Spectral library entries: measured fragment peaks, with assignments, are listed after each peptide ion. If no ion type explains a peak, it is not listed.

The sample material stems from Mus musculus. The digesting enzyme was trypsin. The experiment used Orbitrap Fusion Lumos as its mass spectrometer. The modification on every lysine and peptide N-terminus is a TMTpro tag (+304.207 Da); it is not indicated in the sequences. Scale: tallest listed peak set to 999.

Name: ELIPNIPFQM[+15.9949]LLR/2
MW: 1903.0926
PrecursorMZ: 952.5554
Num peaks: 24
175.119 155 y1
212.103 94 internal-PN
245.129 33 internal-PF
305.215 67 tag ion
325.188 82 internal-IPN
373.188 124 internal-PFQ
401.288 54 y3
406.263 117 a1
434.258 793 b1
484.326 35 y4-CH4SO
519.347 147 a2
520.224 30 internal-PFQM[+15.9949]
547.342 999 b2
569.310 57 internal-PNIPF
632.432 190 a3
660.426 870 b3
871.523 107 b5
956.612 31 a6
969.590 38 y8-CH4SO
984.608 138 b6
1180.686 758 y10-CH4SO
1244.686 143 y10
1293.772 100 y11-CH4SO
1406.855 117 y12-CH4SO
Conf.: very strong

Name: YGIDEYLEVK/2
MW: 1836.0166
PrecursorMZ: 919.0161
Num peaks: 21
305.214 476 tag ion
440.283 260 a1
451.320 999 y1
468.278 479 b1
525.299 343 b2
550.389 475 y2
610.387 158 a3
638.383 244 b3
679.430 338 y3
753.411 645 b4
792.514 225 y4
882.452 620 b5
955.577 171 y5
1017.521 147 a6
1045.516 628 b6
1084.620 216 y6
1158.601 375 b7
1199.646 106 y7
1287.643 529 b8
1369.751 154 y9
1386.710 163 b9
Conf.: very strong

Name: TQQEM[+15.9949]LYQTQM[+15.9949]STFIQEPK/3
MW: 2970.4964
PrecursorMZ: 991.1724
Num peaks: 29
136.075 69 imm. Y
212.102 45 internal-QT-H2O
230.113 80 internal-QT
235.074 34 internal-M[+15.9949]S
258.108 44 internal-QE
274.689 39 y2++
305.214 56 tag ion
406.262 98 b1
451.319 166 y1
534.320 83 b2
548.372 999 y2
659.404 113 y3-H2O
662.378 114 b3
677.414 92 y3
787.463 54 y4-H2O
788.446 87 y4-NH3
791.420 245 b4
805.472 93 y4
874.455 73 b5-CH4SO
918.557 87 y5
938.455 308 b5
987.538 63 b6-CH4SO
1023.541 33 a6
1051.537 208 b6
1150.602 76 b7-CH4SO
1186.601 52 a7
1214.601 165 b7
1278.656 42 b8-CH4SO
1342.656 91 b8
Conf.: very strong

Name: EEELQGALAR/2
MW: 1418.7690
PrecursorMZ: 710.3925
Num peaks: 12
175.118 999 y1
305.214 530 tag ion
420.240 327 y8-H2O++
434.255 341 b1
563.297 228 b2
692.338 594 b3
728.439 451 y7
805.424 261 b4
857.481 401 y8
986.522 519 y9
990.503 590 b6
1061.539 306 b7
Conf.: very strong